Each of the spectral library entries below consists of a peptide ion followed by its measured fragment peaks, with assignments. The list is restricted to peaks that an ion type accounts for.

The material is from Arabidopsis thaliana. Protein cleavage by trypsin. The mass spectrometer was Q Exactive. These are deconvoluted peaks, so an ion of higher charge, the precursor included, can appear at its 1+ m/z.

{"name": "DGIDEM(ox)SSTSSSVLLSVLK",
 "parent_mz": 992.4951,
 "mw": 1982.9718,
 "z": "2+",
 "data": {"147.1120": [9, "y1"],"245.0750": [8, "internal-DE"],"260.1953": [5, "y2"],"359.2632": [9, "y3"],"392.1094": [6, "internal-DEM(ox)"],"446.2944": [48, "y4"],"530.2049": [6, "b5"],"613.2412": [6, "b6-CH4SO"],"672.4592": [17, "y6"],"771.5319": [10, "y7"],"858.5611": [7, "y8"],"945.5872": [14, "y9"],"1032.6239": [80, "y10"],"1133.6738": [44, "y11"],"1220.7037": [81, "y12"],"1307.7325": [100, "y13"],"1454.7678": [14, "y14"]}}
Match confidence: very high

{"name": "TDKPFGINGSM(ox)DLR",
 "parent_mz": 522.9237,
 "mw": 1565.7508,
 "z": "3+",
 "data": {"120.0800": [7, "immonium F"],"175.1179": [19, "y1"],"189.0858": [13, "a2"],"217.0804": [11, "b2"],"288.2011": [100, "y2"],"302.1478": [26, "internal-PFG"],"338.6552": [7, "y6-H2O^2+"],"385.2208": [10, "y3-H2O"],"403.2265": [17, "y3"],"430.2424": [15, "internal-KPFG"],"486.2640": [12, "y4-CH4SO"],"550.2617": [26, "y4"],"573.2959": [8, "y5-CH4SO"],"630.3163": [40, "y6-CH4SO"],"637.2950": [15, "y5"],"646.3149": [60, "b6"],"694.3146": [41, "y6"],"744.3573": [47, "y7-CH4SO"],"759.3979": [16, "b7"],"791.3293": [24, "y7-NH3"],"808.3552": [33, "y7"]}}
Match confidence: very high